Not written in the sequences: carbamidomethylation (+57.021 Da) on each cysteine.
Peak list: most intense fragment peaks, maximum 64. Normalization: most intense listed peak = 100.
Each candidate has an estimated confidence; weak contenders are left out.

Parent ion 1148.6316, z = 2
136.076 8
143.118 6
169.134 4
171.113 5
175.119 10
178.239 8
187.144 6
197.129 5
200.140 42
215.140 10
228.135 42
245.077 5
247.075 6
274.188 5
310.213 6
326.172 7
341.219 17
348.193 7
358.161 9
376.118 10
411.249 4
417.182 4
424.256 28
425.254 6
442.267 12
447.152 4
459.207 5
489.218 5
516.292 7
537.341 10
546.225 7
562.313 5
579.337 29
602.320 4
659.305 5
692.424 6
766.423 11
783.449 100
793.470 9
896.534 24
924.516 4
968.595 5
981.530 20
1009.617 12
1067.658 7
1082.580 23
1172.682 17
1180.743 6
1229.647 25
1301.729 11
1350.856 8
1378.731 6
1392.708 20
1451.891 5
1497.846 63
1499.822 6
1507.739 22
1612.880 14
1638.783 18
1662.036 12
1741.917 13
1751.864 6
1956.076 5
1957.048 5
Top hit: NIITIEDPVEYLLPGINQVR
Est. probability: 99%
Modifications: none | Elemental formula: C104H170N26O32 | Mass error: +0.5 ppm | Bonds covered: 14 of 19 | Precursor neutral mass: 2295.249 Da | Residues the ladder does not order: N1-I2, P8-V9, P14-I16, N17-Q18
Peak annotations: immonium Y 136.076, int. GI-CO 143.118, int. PV-CO 169.134, int. GI 171.113, y1 175.119, int. IT-CO 187.144, int. PV 197.129, a2 200.140, int. IT 215.140, b2 228.135, int. ED 245.077, y2 274.188, int. PVE 326.172, b3 341.219, int. IED 358.161, b4-H2O 424.256, b4 442.267, int. TIED 459.207, y4 516.292, b5-H2O 537.341, int. PVEYL 602.320, y7-NH3 766.423, y7 783.449, y8 896.534, y9 1009.617, y10 1172.682, y11 1301.729, y13 1497.846, y14 1612.880, y15 1741.917

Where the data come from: The specimen is from Moorella thermoacetica ATCC 39073. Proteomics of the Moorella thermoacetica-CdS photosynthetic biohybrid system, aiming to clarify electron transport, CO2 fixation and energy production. Sample conditions: strain: ATCC 39073. The proteins had been digested by trypsin. Instrument and fragmentation method: Orbitrap Fusion Lumos, HCD.